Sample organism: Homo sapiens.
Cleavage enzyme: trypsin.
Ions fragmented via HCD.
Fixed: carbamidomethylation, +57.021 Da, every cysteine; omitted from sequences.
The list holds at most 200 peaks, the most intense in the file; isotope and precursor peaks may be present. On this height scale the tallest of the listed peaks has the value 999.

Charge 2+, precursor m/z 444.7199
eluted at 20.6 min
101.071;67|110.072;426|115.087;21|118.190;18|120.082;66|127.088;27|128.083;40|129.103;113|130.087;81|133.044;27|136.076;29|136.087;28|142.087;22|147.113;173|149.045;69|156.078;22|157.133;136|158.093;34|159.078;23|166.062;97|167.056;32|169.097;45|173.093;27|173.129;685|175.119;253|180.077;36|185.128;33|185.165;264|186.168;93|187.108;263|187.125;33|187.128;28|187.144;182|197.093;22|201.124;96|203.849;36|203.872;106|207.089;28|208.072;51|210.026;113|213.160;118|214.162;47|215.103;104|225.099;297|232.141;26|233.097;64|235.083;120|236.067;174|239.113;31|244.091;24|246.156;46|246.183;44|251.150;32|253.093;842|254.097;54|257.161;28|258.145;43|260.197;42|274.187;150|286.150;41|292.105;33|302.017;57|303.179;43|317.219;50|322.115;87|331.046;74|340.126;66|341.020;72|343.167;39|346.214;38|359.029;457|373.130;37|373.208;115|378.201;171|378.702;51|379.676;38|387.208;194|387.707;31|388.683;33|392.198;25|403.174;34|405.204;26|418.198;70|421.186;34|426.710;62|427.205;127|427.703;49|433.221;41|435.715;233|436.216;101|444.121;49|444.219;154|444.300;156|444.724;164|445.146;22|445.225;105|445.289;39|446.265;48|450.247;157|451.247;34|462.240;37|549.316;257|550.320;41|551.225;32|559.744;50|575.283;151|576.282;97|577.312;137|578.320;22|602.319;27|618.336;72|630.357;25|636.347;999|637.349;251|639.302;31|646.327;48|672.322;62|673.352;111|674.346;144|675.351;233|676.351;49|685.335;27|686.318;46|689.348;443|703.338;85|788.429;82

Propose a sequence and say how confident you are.
DHSVFQR - 0.99

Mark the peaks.
175.119 y(1)
303.179 y(2)
450.247 y(3)
549.316 y(4)
636.347 y(5)
387.208 y(6)^2+
253.093 b(2)
340.126 b(3)
158.093 y(1)-NH3
286.150 y(2)-NH3
433.221 y(3)-NH3
618.336 y(5)-H2O
378.201 y(6)-H2O^2+
235.083 b(2)-H2O
322.115 b(3)-H2O
421.186 b(4)-H2O
225.099 a(2)
435.715 parent-H2O^2+
444.724 parent^2+
101.071 imm(Q)
110.072 imm(H)
120.082 imm(F)
254.097 b(2) isotope
378.702 y(6)-H2O^2+ isotope
387.707 y(6)^2+ isotope
436.216 parent-H2O^2+ isotope
445.225 parent^2+ isotope
451.247 y(3) isotope
550.320 y(4) isotope
637.349 y(5) isotope

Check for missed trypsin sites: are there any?
Zero.

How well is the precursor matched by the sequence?
The theoretical value, m/z 444.7198, yields a relative error of +0.3 ppm.

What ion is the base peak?
m/z: 636.347 | Ion: y(5) | Description: the last 5 residues (SVFQR), charge 1+